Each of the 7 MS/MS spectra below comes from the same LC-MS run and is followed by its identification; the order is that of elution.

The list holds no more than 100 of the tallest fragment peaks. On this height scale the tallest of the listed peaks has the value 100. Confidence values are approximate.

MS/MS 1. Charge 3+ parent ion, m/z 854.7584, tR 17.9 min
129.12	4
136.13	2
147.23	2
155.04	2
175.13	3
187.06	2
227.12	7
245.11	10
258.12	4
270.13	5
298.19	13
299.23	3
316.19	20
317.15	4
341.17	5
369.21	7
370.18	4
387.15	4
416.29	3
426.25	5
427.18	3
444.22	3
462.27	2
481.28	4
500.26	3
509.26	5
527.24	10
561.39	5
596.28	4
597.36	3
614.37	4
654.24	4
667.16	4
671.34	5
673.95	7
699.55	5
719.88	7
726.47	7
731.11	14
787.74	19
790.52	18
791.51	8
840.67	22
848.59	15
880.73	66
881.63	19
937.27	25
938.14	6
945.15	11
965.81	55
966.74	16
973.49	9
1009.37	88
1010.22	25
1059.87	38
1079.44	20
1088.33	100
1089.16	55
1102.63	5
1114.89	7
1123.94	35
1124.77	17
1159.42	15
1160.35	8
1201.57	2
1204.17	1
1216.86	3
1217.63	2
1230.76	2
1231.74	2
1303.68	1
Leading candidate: EDAAGTSGLGELNSREQTNQSLRK selected as M+1
Reliability: fairly high
Matched peaks: y3 416.29, y11 2+ 673.95, y12 2+ 731.11, y13 2+ 787.74, y15 2+ 880.73, y16 2+ 937.27, y18 2+ 1009.37, y19 2+ 1059.87, y20 2+ 1088.33, y21 2+ 1123.94, y22 2+ 1159.42, y23 2+ 1216.86, b2 245.11, b3 316.19, b4 387.15, b5 444.22, y1-H2O 129.12, b2-H2O 227.12, b3-H2O 298.19, b4-H2O 369.21, b5-H2O 426.25, b6-H2O 527.24, b8-H2O 671.34, y17 2+ or b19 2+ 965.81, y20-H2O 2+ or y20-NH3 2+ 1079.44, prec-H2O 3+ 848.59

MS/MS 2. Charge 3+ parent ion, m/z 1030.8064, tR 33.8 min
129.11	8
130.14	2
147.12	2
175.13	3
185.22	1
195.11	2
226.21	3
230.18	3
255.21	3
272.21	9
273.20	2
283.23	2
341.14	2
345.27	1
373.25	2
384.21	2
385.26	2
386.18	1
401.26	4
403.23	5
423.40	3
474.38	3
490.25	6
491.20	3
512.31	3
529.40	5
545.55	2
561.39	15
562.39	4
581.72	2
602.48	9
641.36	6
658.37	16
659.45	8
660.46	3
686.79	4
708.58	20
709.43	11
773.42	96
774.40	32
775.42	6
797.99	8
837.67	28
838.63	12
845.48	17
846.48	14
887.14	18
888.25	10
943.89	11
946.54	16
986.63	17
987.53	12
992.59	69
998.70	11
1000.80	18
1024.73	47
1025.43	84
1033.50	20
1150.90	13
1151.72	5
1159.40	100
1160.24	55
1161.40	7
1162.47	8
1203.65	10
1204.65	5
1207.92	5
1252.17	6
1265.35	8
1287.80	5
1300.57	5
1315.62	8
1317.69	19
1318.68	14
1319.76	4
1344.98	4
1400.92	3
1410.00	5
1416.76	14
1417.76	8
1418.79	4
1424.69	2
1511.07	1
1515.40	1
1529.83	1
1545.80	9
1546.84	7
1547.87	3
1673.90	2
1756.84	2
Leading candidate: DERQEDPYGPQTKEVNEQTHFASMPR selected as M+1
Reliability: fairly high
Matched peaks: y1 175.13, y2 272.21, y3 403.23, y4 490.25, y5 561.39, y6 708.58, y7 845.48, y7 2+ 423.40, y8 946.54, y10 1203.65, y10 2+ 602.48, y11 1317.69, y12 1416.76, y13 1545.80, y17 2+ 1000.80, y20 2+ 1159.40, y25 3+ 992.59, b3 401.26, b4 529.40, b5 658.37, b8 1033.50, b11 1315.62, b15 2+ 887.14, b21 2+ 1265.35, b24 2+ 1410.00, y2-NH3 255.21, y3-H2O 385.26, b4-NH3 512.31, b5-NH3 641.36, a3 373.25, b6 or y13 2+ 773.42, y14 2+ or b14 2+ 837.67, prec-H2O 3+ 1024.73, y4 M+1 491.20, y5 M+1 562.39, b5 M+1 659.45, y6 M+1 709.43, y10 M+1 1204.65, y11 M+1 1318.68, y12 M+1 1417.76, y13 M+1 1546.84

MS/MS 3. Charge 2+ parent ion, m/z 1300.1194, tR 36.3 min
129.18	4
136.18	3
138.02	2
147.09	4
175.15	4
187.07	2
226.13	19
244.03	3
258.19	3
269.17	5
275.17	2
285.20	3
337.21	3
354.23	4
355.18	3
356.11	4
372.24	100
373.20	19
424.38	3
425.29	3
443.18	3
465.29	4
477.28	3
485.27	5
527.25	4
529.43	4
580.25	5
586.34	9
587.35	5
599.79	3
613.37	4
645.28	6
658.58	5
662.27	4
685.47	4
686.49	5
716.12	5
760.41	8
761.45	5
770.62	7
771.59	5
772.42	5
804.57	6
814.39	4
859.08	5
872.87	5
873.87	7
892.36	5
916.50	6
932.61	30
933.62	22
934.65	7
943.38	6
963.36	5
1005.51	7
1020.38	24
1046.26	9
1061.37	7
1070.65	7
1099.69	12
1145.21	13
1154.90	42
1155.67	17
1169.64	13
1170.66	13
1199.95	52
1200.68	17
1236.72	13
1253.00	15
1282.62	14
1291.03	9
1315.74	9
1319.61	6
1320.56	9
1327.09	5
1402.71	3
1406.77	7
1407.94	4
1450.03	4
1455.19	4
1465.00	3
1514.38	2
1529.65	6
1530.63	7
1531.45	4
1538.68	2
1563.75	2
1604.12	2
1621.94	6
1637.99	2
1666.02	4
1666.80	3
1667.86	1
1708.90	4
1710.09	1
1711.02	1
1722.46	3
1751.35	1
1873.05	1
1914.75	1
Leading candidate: LSPGNSGNYSSGASSASASGSSVTIPQK selected as M+1
Reliability: high
Matched peaks: y1 147.09, y2 275.17, y3 372.24, y4 485.27, y5 586.34, y6 685.47, y9 916.50, y14 1319.61, y15 1406.77, y18 1621.94, y19 1708.90, y26 2+ 1199.95, b7 613.37, y1-H2O 129.18, y2-NH3 258.19, y3-H2O 354.23, b4-H2O 337.21, b11-H2O 1046.26, Imm-Y 136.18, y3 M+1 373.20, y5 M+1 587.35, y15 M+1 1407.94, y19 M+1 1710.09

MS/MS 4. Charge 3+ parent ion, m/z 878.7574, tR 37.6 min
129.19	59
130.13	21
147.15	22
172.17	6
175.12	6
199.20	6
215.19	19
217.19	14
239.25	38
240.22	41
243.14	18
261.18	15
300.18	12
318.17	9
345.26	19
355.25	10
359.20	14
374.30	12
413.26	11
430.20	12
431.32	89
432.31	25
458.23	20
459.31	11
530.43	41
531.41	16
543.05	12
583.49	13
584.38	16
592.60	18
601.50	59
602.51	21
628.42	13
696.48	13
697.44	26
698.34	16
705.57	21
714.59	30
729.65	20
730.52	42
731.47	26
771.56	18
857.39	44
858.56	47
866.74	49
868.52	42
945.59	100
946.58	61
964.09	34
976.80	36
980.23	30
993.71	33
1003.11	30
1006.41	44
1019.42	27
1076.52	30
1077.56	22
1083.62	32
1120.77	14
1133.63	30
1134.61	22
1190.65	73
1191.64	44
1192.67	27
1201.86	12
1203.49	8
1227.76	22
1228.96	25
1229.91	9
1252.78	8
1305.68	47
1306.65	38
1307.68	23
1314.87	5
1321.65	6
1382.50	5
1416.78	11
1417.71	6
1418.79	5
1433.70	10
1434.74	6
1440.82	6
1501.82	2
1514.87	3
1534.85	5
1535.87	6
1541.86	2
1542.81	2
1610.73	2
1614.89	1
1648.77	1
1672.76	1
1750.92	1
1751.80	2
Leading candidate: QKPM(ox)NVGLSETQN(deam)GGMSQEAVGNIK
Reliability: fairly high
Matched peaks: y1 147.15, y3 374.30, y4 431.32, y5 530.43, y6 601.50, y7 730.52, y8 858.56, y9 945.59, y10 1076.52, y11 1133.63, y12 1190.65, y13 1305.68, y14 1433.70, y15 1534.85, y17 1750.92, b14 1501.82, y2-NH3 243.14, y4-H2O 413.26, y6-H2O 583.49, y6-NH3 584.38, b2-H2O 239.25, b2-NH3 240.22, b6-H2O 696.48, b6-NH3 697.44, b10-NH3 1083.62, b15-NH3 1541.86, b16-NH3 1672.76, y1-H2O or b2 2+ 129.19, a13 or y14-NH3 1416.78, y4 M+1 432.31, y5 M+1 531.41, y6 M+1 602.51, y7 M+1 731.47, y9 M+1 946.58, y10 M+1 1077.56, y11 M+1 1134.61, y12 M+1 1191.64, y13 M+1 1306.65, y14 M+1 1434.74, b15-NH3 M+1 1542.81

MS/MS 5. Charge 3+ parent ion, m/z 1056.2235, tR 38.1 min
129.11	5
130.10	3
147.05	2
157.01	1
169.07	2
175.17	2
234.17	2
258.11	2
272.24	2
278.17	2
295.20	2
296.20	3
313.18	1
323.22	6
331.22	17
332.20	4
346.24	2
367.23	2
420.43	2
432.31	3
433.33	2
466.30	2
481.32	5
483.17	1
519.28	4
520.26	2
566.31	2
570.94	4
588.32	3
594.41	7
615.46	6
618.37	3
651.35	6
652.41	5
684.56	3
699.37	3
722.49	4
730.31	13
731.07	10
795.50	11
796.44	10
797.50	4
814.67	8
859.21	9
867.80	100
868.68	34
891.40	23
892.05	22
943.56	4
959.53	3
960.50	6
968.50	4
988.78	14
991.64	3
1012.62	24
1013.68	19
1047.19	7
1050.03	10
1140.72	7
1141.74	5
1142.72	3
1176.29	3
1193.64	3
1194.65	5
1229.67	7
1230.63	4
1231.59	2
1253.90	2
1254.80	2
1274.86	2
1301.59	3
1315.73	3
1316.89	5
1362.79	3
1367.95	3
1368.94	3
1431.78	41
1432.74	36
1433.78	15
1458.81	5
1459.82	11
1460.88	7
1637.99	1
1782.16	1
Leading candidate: TTPASGERGIASTSDPPTANIKPTPVVSTPSK selected as M+2
Reliability: fairly high
Matched peaks: y1 147.05, y2 234.17, y3 331.22, y4 432.31, y5 519.28, y6 618.37, y8 814.67, y10 1012.62, y11 1140.72, y11 2+ 570.94, y13 1367.95, y13 2+ 684.56, y17 2+ 867.80, y19 2+ 968.50, b13 1229.67, b13 2+ 615.46, b15 1431.78, b24 2+ 1176.29, y1-H2O 129.11, y7-H2O 699.37, y19-H2O 2+ 959.53, a2 175.17, a3 272.24, prec-H2O 3+ 1050.03, y5 M+1 520.26, y10 M+1 1013.68, y11 M+1 1141.74, b13 M+1 1230.63, y13 M+1 1368.94, b15 M+1 1432.74

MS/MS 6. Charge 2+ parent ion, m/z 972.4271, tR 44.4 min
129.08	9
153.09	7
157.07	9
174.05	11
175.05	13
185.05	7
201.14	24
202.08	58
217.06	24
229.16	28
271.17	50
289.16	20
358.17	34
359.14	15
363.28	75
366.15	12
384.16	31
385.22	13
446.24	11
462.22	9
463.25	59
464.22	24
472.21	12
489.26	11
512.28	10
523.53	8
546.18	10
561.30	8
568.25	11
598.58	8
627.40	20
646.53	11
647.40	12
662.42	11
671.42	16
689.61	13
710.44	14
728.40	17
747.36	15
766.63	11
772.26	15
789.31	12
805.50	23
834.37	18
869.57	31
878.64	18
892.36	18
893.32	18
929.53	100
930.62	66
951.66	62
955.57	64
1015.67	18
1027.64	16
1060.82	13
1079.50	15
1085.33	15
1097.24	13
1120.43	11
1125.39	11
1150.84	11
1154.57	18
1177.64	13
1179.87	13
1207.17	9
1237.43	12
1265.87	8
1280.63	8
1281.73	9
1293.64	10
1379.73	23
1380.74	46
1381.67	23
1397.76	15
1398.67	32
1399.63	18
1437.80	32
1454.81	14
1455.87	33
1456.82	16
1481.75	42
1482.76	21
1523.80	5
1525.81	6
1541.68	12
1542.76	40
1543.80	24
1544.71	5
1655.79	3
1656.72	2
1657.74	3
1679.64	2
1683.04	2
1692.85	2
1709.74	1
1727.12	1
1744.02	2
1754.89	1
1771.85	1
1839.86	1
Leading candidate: NSSISGPFGSRSSDTPMES selected as M+1
Reliability: high
Matched peaks: y3 366.15, y4 463.25, y13 1397.76, y14 1454.81, y15 1541.68, b2 202.08, b3 289.16, b5 489.26, b12 1177.64, b14 1379.73, y2-H2O 217.06, y10-NH3 1079.50, y15-H2O 1523.80, b2-NH3 185.05, b3-H2O 271.17, b4-H2O 384.16, b5-NH3 472.21, b8-H2O 772.26, a2 174.05, b6 or y5-H2O 546.18, y4 M+1 464.22

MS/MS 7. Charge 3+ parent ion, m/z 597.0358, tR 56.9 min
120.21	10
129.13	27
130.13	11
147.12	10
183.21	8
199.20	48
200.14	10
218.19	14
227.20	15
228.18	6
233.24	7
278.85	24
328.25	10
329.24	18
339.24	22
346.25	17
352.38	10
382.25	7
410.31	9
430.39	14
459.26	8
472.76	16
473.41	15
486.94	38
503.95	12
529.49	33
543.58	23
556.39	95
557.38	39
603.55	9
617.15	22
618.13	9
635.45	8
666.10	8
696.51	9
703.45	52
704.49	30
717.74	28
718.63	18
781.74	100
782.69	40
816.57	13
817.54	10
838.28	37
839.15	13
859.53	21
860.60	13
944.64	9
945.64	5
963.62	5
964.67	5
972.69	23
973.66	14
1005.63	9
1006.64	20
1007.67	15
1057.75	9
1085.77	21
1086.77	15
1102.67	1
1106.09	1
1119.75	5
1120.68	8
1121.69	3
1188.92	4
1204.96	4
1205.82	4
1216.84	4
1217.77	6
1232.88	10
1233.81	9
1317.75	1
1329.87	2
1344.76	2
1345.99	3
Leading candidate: LLKGRGVTFLFPIQAK selected as M+1
Reliability: high
Matched peaks: y1 147.12, y2 218.19, y3 346.25, y4 459.26, y5 556.39, y5 2+ 278.85, y6 703.45, y6 2+ 352.38, y7 816.57, y8 963.62, y13 2+ 717.74, y14 2+ 781.74, y15 2+ 838.28, b2 227.20, b9 972.69, b9 2+ 486.94, b10 1085.77, b10 2+ 543.58, b11 1232.88, b11 2+ 617.15, b12 1329.87, y1-H2O 129.13, y3-H2O 328.25, y3-NH3 329.24, a2 199.20, a7 696.51, Imm-F 120.21, y5 M+1 557.38, y6 M+1 704.49, b9 M+1 973.66, b10 M+1 1086.77, b11 M+1 1233.81

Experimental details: Species of origin: Homo sapiens. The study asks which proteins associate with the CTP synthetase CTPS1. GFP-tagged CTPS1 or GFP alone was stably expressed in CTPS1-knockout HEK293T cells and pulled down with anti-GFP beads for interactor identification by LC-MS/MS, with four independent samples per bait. The enzyme used for digestion was trypsin. Peptides were fragmented with HCD and the spectra were recorded on Orbitrap Fusion. Fragments were measured at unit resolution, so match them within 0.5 m/z.